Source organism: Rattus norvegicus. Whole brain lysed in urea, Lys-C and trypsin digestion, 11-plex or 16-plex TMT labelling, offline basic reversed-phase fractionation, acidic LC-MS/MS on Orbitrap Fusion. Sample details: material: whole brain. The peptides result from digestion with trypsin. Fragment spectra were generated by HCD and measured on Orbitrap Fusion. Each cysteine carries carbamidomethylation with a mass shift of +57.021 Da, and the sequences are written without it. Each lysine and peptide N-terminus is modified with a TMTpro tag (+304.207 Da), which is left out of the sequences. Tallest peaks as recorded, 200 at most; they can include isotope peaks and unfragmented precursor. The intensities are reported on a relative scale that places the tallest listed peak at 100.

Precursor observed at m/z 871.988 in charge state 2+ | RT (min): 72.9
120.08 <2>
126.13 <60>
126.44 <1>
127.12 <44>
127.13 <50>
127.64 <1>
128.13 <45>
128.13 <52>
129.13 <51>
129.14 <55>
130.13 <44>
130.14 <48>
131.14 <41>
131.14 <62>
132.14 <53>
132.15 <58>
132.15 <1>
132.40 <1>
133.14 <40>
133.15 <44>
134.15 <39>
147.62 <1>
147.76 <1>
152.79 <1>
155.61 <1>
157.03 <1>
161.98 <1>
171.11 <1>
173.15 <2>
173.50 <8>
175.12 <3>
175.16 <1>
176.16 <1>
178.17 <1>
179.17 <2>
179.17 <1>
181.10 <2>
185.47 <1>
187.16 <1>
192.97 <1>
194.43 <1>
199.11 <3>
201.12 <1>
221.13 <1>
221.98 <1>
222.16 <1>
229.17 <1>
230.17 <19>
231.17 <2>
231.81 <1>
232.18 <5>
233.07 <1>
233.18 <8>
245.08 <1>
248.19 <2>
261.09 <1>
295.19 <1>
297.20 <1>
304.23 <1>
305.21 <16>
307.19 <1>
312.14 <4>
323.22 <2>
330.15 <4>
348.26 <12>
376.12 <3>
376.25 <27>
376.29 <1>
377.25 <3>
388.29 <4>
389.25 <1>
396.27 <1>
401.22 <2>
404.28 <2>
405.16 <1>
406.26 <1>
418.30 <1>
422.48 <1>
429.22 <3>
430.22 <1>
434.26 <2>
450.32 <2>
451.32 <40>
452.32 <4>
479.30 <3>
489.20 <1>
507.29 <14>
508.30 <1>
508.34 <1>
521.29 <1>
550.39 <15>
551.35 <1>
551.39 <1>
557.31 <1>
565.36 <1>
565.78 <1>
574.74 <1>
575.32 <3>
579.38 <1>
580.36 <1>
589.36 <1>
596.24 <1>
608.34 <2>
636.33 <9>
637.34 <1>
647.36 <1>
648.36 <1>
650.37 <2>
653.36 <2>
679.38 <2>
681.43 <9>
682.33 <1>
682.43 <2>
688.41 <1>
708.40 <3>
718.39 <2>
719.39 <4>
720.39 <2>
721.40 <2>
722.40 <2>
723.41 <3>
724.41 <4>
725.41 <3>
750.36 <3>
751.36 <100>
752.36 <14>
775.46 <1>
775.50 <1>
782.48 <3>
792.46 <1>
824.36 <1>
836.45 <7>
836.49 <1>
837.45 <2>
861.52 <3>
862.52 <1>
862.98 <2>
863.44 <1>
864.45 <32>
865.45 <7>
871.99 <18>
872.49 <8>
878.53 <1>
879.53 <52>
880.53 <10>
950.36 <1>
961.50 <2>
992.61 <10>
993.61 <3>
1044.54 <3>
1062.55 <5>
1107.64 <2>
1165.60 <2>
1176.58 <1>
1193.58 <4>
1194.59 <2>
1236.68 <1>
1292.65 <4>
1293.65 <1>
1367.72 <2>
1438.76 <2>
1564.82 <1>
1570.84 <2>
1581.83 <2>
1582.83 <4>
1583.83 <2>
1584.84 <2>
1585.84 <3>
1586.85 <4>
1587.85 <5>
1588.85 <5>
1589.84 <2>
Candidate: AMEDIPTMVK - confident, 99%
Theoretical neutral mass: 1741.9604 Da; Intensity explained: 87%; Taxon: Rattus norvegicus; Stretches of unproven order: none
Explained peaks:
tag reporter	126.13
tag reporter	127.12
tag reporter	127.13
tag reporter	128.13
tag reporter	128.13
tag reporter	129.13
tag reporter	129.14
tag reporter	130.13
tag reporter	130.14
tag reporter	131.14
tag reporter	131.14
tag reporter	132.14
tag reporter	132.15
tag reporter	132.15
tag reporter	133.14
tag reporter	133.15
tag reporter	134.15
internal PT-CO	171.11
internal PT-H2O	181.10
internal PT	199.11
internal ED	245.08
internal ME	261.09
whole tag	305.21
internal PTM-H2O	312.14
internal PTM	330.15
a1	348.26
internal MED	376.12
b1	376.25
b1+i	377.25
internal PTMV	429.22
internal PTMV+i	430.22
y1	451.32
y1+i	452.32
a2	479.30
internal MEDI	489.20
b2	507.29
b2+i	508.30
y2	550.39
y2+i	551.39
a3	608.34
b3	636.33
b3+i	637.34
y3	681.43
y3+i	682.43
b4	751.36
b4+i	752.36
y4	782.48
a5	836.45
a5+i	837.45
y5-H2O	861.52
y5-H2O+i	862.52
p-H2O(2+)	862.98
b5	864.45
b5+i	865.45
p(2+)	871.99
p(2+)+i	872.49
y5	879.53
y5+i	880.53
b6	961.50
y6	992.61
y6+i	993.61
b7-H2O	1044.54
b7	1062.55
y7	1107.64
a8	1165.60
b8	1193.58
b8+i	1194.59
y8	1236.68
b9	1292.65
b9+i	1293.65
y9	1367.72